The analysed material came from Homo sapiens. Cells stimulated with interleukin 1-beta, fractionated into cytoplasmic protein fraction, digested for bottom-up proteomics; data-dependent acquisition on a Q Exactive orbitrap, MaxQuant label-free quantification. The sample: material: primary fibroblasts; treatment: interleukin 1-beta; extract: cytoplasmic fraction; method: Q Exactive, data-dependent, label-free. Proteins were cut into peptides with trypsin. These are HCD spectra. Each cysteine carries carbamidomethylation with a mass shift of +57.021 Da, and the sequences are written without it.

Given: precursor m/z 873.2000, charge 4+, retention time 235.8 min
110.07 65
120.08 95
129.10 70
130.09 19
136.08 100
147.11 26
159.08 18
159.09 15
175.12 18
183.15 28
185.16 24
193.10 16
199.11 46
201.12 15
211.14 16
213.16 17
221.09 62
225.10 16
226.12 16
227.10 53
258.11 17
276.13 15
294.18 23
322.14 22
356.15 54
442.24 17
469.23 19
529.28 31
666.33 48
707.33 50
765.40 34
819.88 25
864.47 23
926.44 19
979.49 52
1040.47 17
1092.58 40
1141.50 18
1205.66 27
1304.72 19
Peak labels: 147.11 = y1; 442.24 = y4; 529.28 = y5; 666.33 = y6; 765.40 = y7; 864.47 = y8; 979.49 = y9; 1092.58 = y10; 1205.66 = y11; 1304.72 = y12; 221.09 = b2; 322.14 = b3; 129.10 = y1-H2O; 130.09 = y1-NH3; 193.10 = a2; 159.08 = internal GT; 185.16 = internal LV-CO; 199.11 = internal TP; 213.16 = internal LV; 225.10 = internal HS; 227.10 = internal PE; 258.11 = internal QE; 356.15 = internal PEE; 469.23 = internal PEEL; 110.07 = H immonium; 136.08 = Y immonium
Candidates:
#1 YGTPEELQELVDTAHSMGIIVLLDVVHSHASK at M+1 (90%)
From protein: 1,4-alpha-glucan-branching enzyme (GBE1, Q04446)
Residues: 263-294
Organism: Homo sapiens
Residues the ladder does not order: Y1-G2, P4-I20, H29-S31